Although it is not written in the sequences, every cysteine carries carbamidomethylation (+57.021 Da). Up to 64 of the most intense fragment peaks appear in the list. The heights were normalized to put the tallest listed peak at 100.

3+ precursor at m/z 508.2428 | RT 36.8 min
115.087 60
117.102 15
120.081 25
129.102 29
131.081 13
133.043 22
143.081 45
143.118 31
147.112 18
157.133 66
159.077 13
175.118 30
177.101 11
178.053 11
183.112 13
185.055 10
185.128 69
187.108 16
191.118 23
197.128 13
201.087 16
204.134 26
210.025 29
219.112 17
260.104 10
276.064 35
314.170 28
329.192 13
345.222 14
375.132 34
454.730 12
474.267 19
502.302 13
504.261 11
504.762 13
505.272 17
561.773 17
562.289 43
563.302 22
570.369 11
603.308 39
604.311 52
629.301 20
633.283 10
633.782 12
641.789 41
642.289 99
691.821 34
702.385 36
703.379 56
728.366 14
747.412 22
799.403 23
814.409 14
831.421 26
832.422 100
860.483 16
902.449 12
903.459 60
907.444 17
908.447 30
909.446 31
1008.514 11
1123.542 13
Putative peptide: AAVCDVCGKGPGFGK [near certain]
Molecular formula: C64H103N19O20S2 | Monoisotopic mass: 1521.7068 Da | Error: -0.2 ppm | Bonds covered: 6 of 14 | Observed mass: 1521.707 Da | Residues the ladder does not order: V3-V6, G8-G10, P11-F13
Assignments:
115.087 60 a2
117.102 15 unassigned
120.081 25 F immonium
129.102 29 y1-H2O
131.081 13 unassigned
133.043 22 C(cam) immonium
143.081 45 b2
143.118 31 unassigned
147.112 18 y1
157.133 66 unassigned
159.077 13 unassigned
175.118 30 unassigned
177.101 11 unassigned
178.053 11 unassigned
183.112 13 unassigned
185.055 10 unassigned
185.128 69 unassigned
187.108 16 y2-NH3
191.118 23 unassigned
197.128 13 unassigned
201.087 16 unassigned
204.134 26 y2
210.025 29 unassigned
219.112 17 unassigned
260.104 10 unassigned
276.064 35 unassigned
314.170 28 unassigned
329.192 13 unassigned
345.222 14 unassigned
375.132 34 unassigned
454.730 12 unassigned
474.267 19 unassigned
502.302 13 unassigned
504.261 11 unassigned
504.762 13 unassigned
505.272 17 y5
561.773 17 unassigned
562.289 43 unassigned
563.302 22 unassigned
570.369 11 unassigned
603.308 39 unassigned
604.311 52 unassigned
629.301 20 unassigned
633.283 10 unassigned
633.782 12 unassigned
641.789 41 unassigned
642.289 99 unassigned
691.821 34 unassigned
702.385 36 unassigned
703.379 56 unassigned
728.366 14 unassigned
747.412 22 y8
799.403 23 unassigned
814.409 14 unassigned
831.421 26 unassigned
832.422 100 unassigned
860.483 16 unassigned
902.449 12 unassigned
903.459 60 unassigned
907.444 17 y9
908.447 30 unassigned
909.446 31 unassigned
1008.514 11 unassigned
1123.542 13 unassigned

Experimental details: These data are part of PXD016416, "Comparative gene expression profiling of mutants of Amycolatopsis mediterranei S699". The material is from Amycolatopsis mediterranei S699. Conditions of this sample: material: cells. Proteolysis was carried out with trypsin. The experiment used Q Exactive as its mass spectrometer.